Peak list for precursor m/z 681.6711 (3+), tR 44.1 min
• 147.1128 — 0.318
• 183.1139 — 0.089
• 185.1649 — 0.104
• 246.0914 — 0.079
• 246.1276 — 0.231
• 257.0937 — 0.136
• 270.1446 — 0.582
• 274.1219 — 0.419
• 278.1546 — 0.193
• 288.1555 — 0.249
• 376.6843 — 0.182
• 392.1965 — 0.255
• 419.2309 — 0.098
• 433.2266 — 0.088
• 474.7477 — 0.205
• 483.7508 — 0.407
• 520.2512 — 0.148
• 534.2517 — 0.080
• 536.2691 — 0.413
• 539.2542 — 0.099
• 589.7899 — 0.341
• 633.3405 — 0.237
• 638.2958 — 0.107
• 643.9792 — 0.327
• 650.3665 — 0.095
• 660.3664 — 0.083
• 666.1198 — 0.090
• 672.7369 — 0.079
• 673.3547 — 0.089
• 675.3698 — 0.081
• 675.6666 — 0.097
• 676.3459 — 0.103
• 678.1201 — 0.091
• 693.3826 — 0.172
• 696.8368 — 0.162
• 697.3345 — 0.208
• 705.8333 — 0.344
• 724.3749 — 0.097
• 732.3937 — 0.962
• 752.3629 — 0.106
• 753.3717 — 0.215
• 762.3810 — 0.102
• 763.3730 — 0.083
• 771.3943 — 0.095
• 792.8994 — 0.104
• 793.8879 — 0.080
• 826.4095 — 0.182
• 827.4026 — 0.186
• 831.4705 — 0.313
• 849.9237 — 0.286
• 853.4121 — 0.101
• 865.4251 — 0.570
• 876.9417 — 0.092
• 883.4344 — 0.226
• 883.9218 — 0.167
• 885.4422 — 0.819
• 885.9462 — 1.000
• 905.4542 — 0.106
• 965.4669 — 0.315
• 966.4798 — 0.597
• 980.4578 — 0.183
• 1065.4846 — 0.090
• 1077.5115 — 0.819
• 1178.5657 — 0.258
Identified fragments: 147.1128 y1 +K | 278.1546 y2 +M | 392.1965 y3 +N | 520.2512 y4 +Q | 633.3405 y5 +L | 865.4251 y7 +MT | 980.4578 y8 +D | 1077.5115 y9 +P | 539.2542 y9^2 | 724.3749 y12^2 +RIT | 792.8994 y13^2 +H | 849.9237 y14^2 +N | 885.4422 y15^2 +A | 965.4669 y16^2 +C[Carbamidomethyl] | 643.9792 y16^3 | 274.1219 b2 +LC[Carbamidomethyl] | 752.3629 b6 | 376.6843 b6^2 | 433.2266 b7^2 +I | 966.4798 b8 +T | 483.7508 b8^2 | 1178.5657 b10 +PD | 589.7899 b10^2 | 705.8333 b12^2 +MT | 762.3810 b13^2 +L | 826.4095 b14^2 +Q | 883.4344 b15^2 +N | 876.9417 y15-NH3^2 | 474.7477 b8-H2O^2 | 696.8368 b12-H2O^2 | 753.3717 b13-H2O^2 | 246.1276 a2 | 675.6666 precursor-H2O^3 | 246.0914 int(NM) | 697.3345 b12-H2O^2+i | 885.9462 y15^2+i
Suggested sequence: LC[Carbamidomethyl]ANHRITPDMTLQNMK
P(correct): 0.99
Could also be: none
Modified residues: carbamidomethylation on C2; Share of listed intensity explained: 68%; Bond coverage: 15 of 16; Organism: Homo sapiens; Precursor neutral mass: 2041.991 Da; Order not fixed by the main ion series: M11-T12

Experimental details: Sample species: Homo sapiens. The sample: strain: U2OS; treatment: untreated; time: 0 h; extract: His10-SUMO-2 conjugate purification (denaturing). Protein digestion was performed with trypsin. Fragment ions were generated by HCD.